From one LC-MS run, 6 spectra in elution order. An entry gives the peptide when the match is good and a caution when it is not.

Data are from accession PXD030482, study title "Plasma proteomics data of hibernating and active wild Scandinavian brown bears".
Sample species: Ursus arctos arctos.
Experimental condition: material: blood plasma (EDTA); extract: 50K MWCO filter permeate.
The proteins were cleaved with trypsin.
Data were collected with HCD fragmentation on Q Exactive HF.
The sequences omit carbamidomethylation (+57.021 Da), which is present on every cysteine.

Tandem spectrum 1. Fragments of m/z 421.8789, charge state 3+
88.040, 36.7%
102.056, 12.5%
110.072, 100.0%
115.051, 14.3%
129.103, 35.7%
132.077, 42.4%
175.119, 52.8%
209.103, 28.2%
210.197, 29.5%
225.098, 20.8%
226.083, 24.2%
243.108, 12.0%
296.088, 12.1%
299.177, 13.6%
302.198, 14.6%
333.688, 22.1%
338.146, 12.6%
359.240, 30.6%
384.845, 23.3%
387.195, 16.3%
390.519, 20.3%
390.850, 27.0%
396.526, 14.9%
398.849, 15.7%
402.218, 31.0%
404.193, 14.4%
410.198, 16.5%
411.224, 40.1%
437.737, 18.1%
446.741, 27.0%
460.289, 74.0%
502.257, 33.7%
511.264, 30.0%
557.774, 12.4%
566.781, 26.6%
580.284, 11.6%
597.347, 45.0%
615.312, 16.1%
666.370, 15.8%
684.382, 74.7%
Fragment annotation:
m/z 175.119: y1 +R
m/z 359.240: y3 +AL
m/z 460.289: y4 +T
m/z 597.347: y5 +H
m/z 299.177: y5++
m/z 684.382: y6 +S
m/z 411.224: y7++ +H
m/z 446.741: y8++ +A
m/z 511.264: y9++ +E
m/z 243.108: b2 +NQ
m/z 666.370: y6-H2O
m/z 333.688: y6-H2O++
m/z 402.218: y7-H2O++
m/z 437.737: y8-H2O++
m/z 502.257: y9-H2O++
m/z 566.781: y10-NH3++
m/z 225.098: b2-H2O
m/z 226.083: b2-NH3
m/z 209.103: AH internal
m/z 338.146: EAH internal
m/z 102.056: E immonium
m/z 110.072: H immonium
Rank 1: NQEAHSHTALR
P(correct): 99%
Other possibilities: none

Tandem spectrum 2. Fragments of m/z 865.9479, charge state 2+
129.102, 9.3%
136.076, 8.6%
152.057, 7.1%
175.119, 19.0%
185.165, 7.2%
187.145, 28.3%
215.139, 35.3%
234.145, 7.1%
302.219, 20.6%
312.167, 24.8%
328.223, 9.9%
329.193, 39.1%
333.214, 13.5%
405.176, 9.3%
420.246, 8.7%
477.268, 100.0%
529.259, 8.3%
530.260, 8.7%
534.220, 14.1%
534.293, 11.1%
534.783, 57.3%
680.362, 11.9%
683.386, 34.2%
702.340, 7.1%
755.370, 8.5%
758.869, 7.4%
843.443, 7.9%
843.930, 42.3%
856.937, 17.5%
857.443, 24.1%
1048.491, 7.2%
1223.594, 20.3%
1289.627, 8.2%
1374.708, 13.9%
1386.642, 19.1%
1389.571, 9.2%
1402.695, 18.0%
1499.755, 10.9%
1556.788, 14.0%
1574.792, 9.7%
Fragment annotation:
m/z 175.119: y1 +R
m/z 329.193: y3 +PG
m/z 683.386: y7
m/z 420.246: y8++ +R
m/z 477.268: y9++ +N
m/z 534.783: y10++ +N[+0.9840]
m/z 702.340: y13++ +YGD
m/z 758.869: y14++ +I
m/z 215.139: b2 +TI
m/z 328.223: b3 +I
m/z 1048.491: b9
m/z 1289.627: b12 +PSG
m/z 1402.695: b13 +I
m/z 1499.755: b14 +P
m/z 1556.788: b15 +G
m/z 312.167: y3-NH3
m/z 1223.594: y12-NH3
m/z 1386.642: y13-NH3
m/z 187.145: a2
m/z 1374.708: a13
m/z 856.937: prec-H2O++
m/z 857.443: prec-NH3++
m/z 136.076: Y immonium
Rank 1: TIIYGDN[+0.9840]NRPSGIPGR
P(correct): 90%
Other possibilities: TIIYGDNN[+0.9840]RPSGIPGR (5%)
Same sequence; the site is what is uncertain.

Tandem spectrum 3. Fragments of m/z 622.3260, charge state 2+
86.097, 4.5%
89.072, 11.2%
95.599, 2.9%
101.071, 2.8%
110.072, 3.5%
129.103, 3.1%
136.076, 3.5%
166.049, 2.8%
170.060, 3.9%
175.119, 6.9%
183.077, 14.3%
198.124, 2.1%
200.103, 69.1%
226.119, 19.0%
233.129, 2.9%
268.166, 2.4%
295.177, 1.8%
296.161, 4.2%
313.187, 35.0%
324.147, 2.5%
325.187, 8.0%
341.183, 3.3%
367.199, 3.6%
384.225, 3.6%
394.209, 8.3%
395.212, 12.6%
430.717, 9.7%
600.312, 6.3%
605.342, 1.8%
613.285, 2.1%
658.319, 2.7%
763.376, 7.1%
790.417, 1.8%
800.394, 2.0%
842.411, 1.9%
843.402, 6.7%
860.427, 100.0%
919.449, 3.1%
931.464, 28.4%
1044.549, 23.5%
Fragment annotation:
m/z 175.119: y1 +R
m/z 600.312: y5
m/z 763.376: y6 +Y
m/z 860.427: y7 +P
m/z 430.717: y7++
m/z 931.464: y8 +A
m/z 1044.549: y9 +L
m/z 200.103: b2 +AQ
m/z 313.187: b3 +L
m/z 384.225: b4 +A
m/z 842.411: y7-H2O
m/z 843.402: y7-NH3
m/z 183.077: b2-NH3
m/z 295.177: b3-H2O
m/z 296.161: b3-NH3
m/z 367.199: b4-NH3
m/z 86.097: L/I immonium
m/z 101.071: Q immonium
m/z 136.076: Y immonium
Rank 1: AQLAPYSD[-18.0106]QLR
P(correct): 55%
Other possibilities: AQLAPYS[-18.0106]DQLR (30%)
Same sequence; the site is what is uncertain.

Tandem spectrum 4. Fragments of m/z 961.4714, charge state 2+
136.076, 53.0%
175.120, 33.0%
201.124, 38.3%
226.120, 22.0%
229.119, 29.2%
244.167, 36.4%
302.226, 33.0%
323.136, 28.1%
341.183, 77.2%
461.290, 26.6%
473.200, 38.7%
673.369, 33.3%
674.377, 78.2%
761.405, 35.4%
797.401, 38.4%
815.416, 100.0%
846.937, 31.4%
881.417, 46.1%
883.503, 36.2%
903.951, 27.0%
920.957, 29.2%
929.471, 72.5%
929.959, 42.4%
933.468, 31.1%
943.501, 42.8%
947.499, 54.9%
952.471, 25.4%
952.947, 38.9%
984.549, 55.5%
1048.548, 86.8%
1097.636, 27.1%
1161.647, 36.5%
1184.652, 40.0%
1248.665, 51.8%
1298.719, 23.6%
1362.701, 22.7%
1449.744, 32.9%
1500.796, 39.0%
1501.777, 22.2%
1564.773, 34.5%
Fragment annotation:
m/z 175.120: y1 +R
m/z 947.499: y8
m/z 1048.548: y9 +T
m/z 1161.647: y10 +L
m/z 1248.665: y11 +S
m/z 1362.701: y12 +N
m/z 1449.744: y13 +S
m/z 1564.773: y14 +D
m/z 846.937: y15++ +K
m/z 903.951: y16++ +N
m/z 473.200: b4
m/z 883.503: y8-CH4SO
m/z 984.549: y9-CH4SO
m/z 1097.636: y10-CH4SO
m/z 929.471: prec-CH4SO++
m/z 952.471: prec-H2O++
m/z 952.947: prec-NH3++
Rank 1: N[+0.9840]NKDSNSLTGNIM[+15.9949]EIVR
P(correct): 70%
Other possibilities: NN[+0.9840]KDSNSLTGNIM[+15.9949]EIVR (30%)
Same sequence; the site is what is uncertain.

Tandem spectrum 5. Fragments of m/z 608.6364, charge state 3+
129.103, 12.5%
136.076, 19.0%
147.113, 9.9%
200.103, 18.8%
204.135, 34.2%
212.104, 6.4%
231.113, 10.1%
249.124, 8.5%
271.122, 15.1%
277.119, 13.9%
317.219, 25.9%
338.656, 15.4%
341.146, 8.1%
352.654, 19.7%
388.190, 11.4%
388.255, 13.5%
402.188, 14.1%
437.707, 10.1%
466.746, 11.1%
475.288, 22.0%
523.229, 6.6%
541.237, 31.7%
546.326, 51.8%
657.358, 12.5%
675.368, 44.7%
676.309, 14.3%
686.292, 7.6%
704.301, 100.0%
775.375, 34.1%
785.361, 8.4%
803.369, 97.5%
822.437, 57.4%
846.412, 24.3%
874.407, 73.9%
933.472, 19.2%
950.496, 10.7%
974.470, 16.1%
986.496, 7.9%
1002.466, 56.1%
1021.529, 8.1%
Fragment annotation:
m/z 147.113: y1 +K
m/z 204.135: y2 +G
m/z 317.219: y3 +L
m/z 388.255: y4 +A
m/z 475.288: y5 +S
m/z 546.326: y6 +A
m/z 675.368: y7 +E
m/z 822.437: y8 +F
m/z 950.496: y9 +Q
m/z 1021.529: y10 +A
m/z 541.237: b5
m/z 271.122: b5++
m/z 704.301: b6 +Y
m/z 352.654: b6++
m/z 803.369: b7 +V
m/z 402.188: b7++
m/z 874.407: b8 +A
m/z 437.707: b8++
m/z 1002.466: b9 +Q
m/z 129.103: y1-H2O
m/z 657.358: y7-H2O
m/z 933.472: y9-NH3
m/z 466.746: y9-H2O++
m/z 523.229: b5-H2O
m/z 686.292: b6-H2O
m/z 785.361: b7-H2O
m/z 676.309: a6
m/z 775.375: a7
m/z 846.412: a8
m/z 974.470: a9
m/z 200.103: AQ internal
m/z 249.124: FE-CO internal
m/z 277.119: FE internal
m/z 136.076: Y immonium
Rank 1: [+26.0157]-EGGRDYVAQFEASALGK
P(correct): 85%
Other possibilities: none

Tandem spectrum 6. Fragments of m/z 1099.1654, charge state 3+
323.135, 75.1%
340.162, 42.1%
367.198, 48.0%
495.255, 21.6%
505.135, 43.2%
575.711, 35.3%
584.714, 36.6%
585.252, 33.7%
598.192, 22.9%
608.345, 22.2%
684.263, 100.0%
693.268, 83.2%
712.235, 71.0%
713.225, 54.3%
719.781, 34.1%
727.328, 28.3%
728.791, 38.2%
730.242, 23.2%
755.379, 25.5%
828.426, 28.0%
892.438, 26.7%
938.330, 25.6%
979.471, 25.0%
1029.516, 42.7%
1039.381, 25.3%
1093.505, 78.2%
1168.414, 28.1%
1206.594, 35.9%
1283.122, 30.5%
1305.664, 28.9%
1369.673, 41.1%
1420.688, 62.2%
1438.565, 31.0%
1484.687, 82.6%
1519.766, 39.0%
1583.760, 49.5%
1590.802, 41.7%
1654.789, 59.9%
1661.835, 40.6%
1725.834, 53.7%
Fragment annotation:
m/z 367.198: y3 +GYK
m/z 495.255: y4 +Q
m/z 608.345: y5 +L
m/z 755.379: y6 +M[+15.9949]
m/z 892.438: y7 +H
m/z 979.471: y8 +S
m/z 1093.505: y9 +N
m/z 1206.594: y10 +I
m/z 1369.673: y11 +Y
m/z 1484.687: y12 +D
m/z 1583.760: y13 +V
m/z 1654.789: y14 +A
m/z 1725.834: y15 +A
m/z 1283.122: y23++
m/z 340.162: b3 +QPN
m/z 730.242: b6 +CDD
m/z 1029.516: y9-CH4SO
m/z 1305.664: y11-CH4SO
m/z 1420.688: y12-CH4SO
m/z 1519.766: y13-CH4SO
m/z 1590.802: y14-CH4SO
m/z 1661.835: y15-CH4SO
m/z 323.135: b3-NH3
m/z 598.192: b5-NH3
m/z 712.235: b6-H2O
m/z 713.225: b6-NH3
m/z 938.330: b8-H2O
m/z 1039.381: b9-H2O
m/z 1168.414: b10-H2O
m/z 1438.565: b13-H2O
m/z 505.135: NCDD internal
m/z 585.252: PETEQ internal
Rank 1: QPNCDDPETEQAALAAVDYINSHM[+15.9949]LQGYK via the M+1 peak
P(correct): 98%
Other possibilities: none